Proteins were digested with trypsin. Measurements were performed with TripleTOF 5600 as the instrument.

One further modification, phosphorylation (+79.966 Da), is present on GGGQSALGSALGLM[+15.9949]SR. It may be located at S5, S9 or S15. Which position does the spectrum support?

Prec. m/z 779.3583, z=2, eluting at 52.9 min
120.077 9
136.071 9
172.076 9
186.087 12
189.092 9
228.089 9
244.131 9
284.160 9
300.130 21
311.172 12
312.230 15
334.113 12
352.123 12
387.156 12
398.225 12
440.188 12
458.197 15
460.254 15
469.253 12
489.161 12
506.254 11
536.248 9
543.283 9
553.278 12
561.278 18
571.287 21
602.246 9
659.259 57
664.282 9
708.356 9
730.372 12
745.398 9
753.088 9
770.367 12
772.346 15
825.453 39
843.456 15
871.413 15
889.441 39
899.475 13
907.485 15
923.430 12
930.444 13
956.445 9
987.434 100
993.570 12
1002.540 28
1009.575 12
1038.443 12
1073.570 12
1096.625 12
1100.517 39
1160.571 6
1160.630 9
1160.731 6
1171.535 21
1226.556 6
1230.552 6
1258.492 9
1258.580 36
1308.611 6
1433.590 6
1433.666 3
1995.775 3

S15, not S9, is consistent with y5 at 659.259, y6 at 772.346 and b11 at 899.475. What is seen for y5 at 659.259, y9 at 987.434 and y10 at 1100.517 fits S15 and does not fit S5. Assigned site S15: GGGQSALGSALGLM[+15.9949]S[+79.9663]R.

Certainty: 0.99
Fragment assignments:
* 186.087 = internal GQ
* 300.130 = b4
* 387.156 = b5
* 440.188 = b6-H2O
* 458.197 = b6
* 489.161 = y3
* 553.278 = b7-H2O
* 561.278 = y5-H3PO4
* 571.287 = b7
* 602.246 = y4
* 659.259 = y5
* 730.372 = precursor-H3PO4 2+
* 745.398 = y7-H3PO4
* 770.367 = precursor-H2O 2+
* 772.346 = y6
* 889.441 = y9-H3PO4
* 899.475 = b11
* 923.430 = y9-CH4SO
* 987.434 = y9
* 1002.540 = y10-H3PO4
* 1073.570 = y11-H3PO4
* 1100.517 = y10
* 1160.630 = y12-H3PO4
* 1171.535 = y11
* 1258.580 = y12